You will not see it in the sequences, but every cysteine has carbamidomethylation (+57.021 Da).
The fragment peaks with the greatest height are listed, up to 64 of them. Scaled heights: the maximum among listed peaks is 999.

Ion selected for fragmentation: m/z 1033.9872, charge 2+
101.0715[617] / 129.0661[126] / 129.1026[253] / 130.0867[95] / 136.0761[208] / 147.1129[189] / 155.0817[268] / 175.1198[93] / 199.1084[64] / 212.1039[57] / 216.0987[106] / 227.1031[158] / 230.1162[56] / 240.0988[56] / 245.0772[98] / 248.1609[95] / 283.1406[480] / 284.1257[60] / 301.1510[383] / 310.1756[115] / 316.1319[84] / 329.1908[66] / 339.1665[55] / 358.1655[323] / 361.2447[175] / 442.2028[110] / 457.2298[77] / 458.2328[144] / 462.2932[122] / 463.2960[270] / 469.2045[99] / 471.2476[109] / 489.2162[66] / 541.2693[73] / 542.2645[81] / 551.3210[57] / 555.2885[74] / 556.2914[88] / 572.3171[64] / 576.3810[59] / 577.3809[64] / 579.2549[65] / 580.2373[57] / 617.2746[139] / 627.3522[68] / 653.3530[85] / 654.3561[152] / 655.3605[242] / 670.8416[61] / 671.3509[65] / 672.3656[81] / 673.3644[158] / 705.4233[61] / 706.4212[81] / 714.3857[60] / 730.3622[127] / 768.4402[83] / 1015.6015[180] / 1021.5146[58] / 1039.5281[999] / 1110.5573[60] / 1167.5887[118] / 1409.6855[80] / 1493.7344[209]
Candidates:
1. ATQMPEGGQGAPPMYQLYK 0.99
PTMs: none
Elemental formula: C91H139N23O28S2
Theoretical neutral mass: 2065.9601 Da
Matched intensity: 49%
Backbone bonds with an ion: 9 of 18
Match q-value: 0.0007
Protein match: DNA-dependent protein kinase catalytic subunit (PRKDC, P78527)
Taxon: Homo sapiens
Measured neutral mass: 2065.960 Da
Order taken from the database: A1-Q3, M4-E6, G7-Q9, P12-M14, Q16-L17
Ions assigned:
* 101.0715 = Imm-Q
* 129.1026 = y1-H2O
* 130.0867 = y1-NH3
* 136.0761 = Imm-Y
* 147.1129 = y1
* 155.0817 = b2-H2O
* 283.1406 = b3-H2O
* 284.1257 = b3-NH3
* 301.1510 = b3
* 310.1756 = y2
* 469.2045 = PEGGQ internal
* 489.2162 = PPMY internal
* 551.3210 = y4
* 617.2746 = PPMYQ internal
* 714.3857 = y5
* 730.3622 = PPMYQL internal
* 1039.5281 = y8
* 1110.5573 = y9
* 1167.5887 = y10
* 1409.6855 = y13

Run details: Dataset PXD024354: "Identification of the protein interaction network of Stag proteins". Sample: Homo sapiens. Experimental condition: strain: HCT116 RAD21-mAID-mClover OsTIR1; material: chromatin-bound protein immunoprecipitate. Digestion protease: trypsin. These spectra were measured on Q Exactive. The peak lists were processed by MaxQuant, which moves fragments of known charge to their 1+ m/z.